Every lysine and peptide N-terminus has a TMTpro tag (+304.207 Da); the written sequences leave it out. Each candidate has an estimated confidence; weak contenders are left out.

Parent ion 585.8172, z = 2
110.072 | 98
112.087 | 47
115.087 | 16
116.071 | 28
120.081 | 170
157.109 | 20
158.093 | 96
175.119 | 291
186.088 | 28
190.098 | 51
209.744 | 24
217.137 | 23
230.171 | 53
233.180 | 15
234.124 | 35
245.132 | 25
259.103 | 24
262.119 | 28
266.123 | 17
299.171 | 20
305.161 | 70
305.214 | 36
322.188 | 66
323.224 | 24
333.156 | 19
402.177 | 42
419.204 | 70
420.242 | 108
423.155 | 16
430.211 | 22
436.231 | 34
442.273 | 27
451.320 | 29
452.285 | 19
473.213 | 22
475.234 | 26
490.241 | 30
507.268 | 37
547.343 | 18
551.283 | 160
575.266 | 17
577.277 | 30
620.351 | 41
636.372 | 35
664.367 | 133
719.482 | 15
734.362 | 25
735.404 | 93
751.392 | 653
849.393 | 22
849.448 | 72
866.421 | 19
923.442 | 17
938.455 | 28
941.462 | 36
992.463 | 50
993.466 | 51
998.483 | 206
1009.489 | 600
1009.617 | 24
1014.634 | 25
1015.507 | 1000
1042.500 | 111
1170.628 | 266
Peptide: DMLANFR [near certain, 99%]
Mods: only the fixed ones | Elemental formula: C45[13C]7H84N12[15N]2O14S | Explained intensity: 47% | Bond coverage: 6 of 6 | Organism: Homo sapiens | Neutral mass: 1169.620 Da | Order taken from the database: none
Explained peaks:
110.072 | 98 = none
112.087 | 47 = imm. R-NH3
115.087 | 16 = none
116.071 | 28 = none
120.081 | 170 = imm. F
157.109 | 20 = y1-H2O
158.093 | 96 = y1-NH3
175.119 | 291 = y1
186.088 | 28 = none
190.098 | 51 = none
209.744 | 24 = none
217.137 | 23 = none
230.171 | 53 = none
233.180 | 15 = none
234.124 | 35 = none
245.132 | 25 = none
259.103 | 24 = none
262.119 | 28 = none
266.123 | 17 = none
299.171 | 20 = int(LAN)
305.161 | 70 = y2-NH3
305.214 | 36 = tag ion
322.188 | 66 = y2
323.224 | 24 = none
333.156 | 19 = int(ANF)
402.177 | 42 = none
419.204 | 70 = y3-NH3
420.242 | 108 = b1
423.155 | 16 = none
430.211 | 22 = int(MLAN)
436.231 | 34 = y3
442.273 | 27 = none
451.320 | 29 = none
452.285 | 19 = none
473.213 | 22 = none
475.234 | 26 = none
490.241 | 30 = y4-NH3
507.268 | 37 = y4
547.343 | 18 = none
551.283 | 160 = b2
575.266 | 17 = none
577.277 | 30 = none
620.351 | 41 = y5
636.372 | 35 = a3
664.367 | 133 = b3
719.482 | 15 = none
734.362 | 25 = y6-NH3
735.404 | 93 = b4
751.392 | 653 = y6
849.393 | 22 = none
849.448 | 72 = b5
866.421 | 19 = none
923.442 | 17 = none
938.455 | 28 = none
941.462 | 36 = none
992.463 | 50 = none
993.466 | 51 = none
998.483 | 206 = none
1009.489 | 600 = none
1009.617 | 24 = none
1014.634 | 25 = none
1015.507 | 1000 = none
1042.500 | 111 = none
1170.628 | 266 = p

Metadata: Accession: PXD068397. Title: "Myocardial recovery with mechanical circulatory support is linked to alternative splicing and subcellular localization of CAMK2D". The sample was obtained from Homo sapiens. Enzyme used for proteolysis: trypsin. The peptides were measured on Q Exactive HF-X. Fragments with a clear isotope pattern were recalculated as singly charged ions.